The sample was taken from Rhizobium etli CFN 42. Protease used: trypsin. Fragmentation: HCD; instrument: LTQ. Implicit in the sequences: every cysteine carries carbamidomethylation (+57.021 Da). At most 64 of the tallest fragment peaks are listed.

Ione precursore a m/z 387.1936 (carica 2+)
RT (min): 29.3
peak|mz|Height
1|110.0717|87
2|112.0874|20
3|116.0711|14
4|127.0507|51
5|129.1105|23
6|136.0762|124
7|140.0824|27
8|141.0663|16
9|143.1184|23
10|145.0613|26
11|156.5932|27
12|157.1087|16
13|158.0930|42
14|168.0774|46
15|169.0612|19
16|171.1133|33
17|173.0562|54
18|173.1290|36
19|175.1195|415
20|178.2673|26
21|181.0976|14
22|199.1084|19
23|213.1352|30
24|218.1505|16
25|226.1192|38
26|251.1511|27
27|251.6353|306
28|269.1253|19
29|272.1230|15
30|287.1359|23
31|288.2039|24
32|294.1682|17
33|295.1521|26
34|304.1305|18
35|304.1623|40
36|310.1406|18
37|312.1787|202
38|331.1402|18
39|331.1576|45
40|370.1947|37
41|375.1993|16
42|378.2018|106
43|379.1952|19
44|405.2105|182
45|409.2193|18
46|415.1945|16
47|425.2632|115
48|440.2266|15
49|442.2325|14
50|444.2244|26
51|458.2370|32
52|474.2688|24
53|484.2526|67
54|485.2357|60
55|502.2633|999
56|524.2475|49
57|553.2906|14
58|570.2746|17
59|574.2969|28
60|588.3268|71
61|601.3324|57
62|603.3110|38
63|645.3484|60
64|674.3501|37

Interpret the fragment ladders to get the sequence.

Precursor m/z 387.1936 at 2+ works out to 772.373 Da neutral mass.

The y series goes from the C-terminus, and its starting value is water plus a proton (19.018):
y1 175.1195: +156.1017 = R
y2 304.1623: +129.0428 = E
y3 405.2105: +101.0482 = T
y4 502.2633: +97.0528 = P
y5 601.3324: +99.0691 = V
The gap from the last y ion to the whole peptide (MH+) is 172.05, which corresponds to possibly D + G (order not shown)

The b series is read from the N-terminus and starts from a proton (1.007):
b2 173.0562: +172.0489 = possibly D + G (order not shown)
b3 272.1230: +99.0668 = V

What the steps support is (172.0489 Da)VPTER; they leave the rest open.

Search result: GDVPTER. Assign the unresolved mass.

The gap of 172.0489 is GD, calculated 172.048.
Peptide mass: 772.372 Da (calculated).

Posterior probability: 98%
Fragment matches: 175.1195 = y1 | 304.1623 = y2 | 405.2105 = y3 | 502.2633 = y4 | 251.6353 = y4^2 | 601.3324 = y5 | 173.0562 = b2 | 272.1230 = b3 | 157.1087 = y1-H2O | 158.0930 = y1-NH3 | 287.1359 = y2-NH3 | 484.2526 = y4-H2O | 485.2357 = y4-NH3 | 145.0613 = a2 | 171.1133 = internal PT-CO | 181.0976 = internal PT-H2O | 199.1084 = internal PT | 112.0874 = immonium R-NH3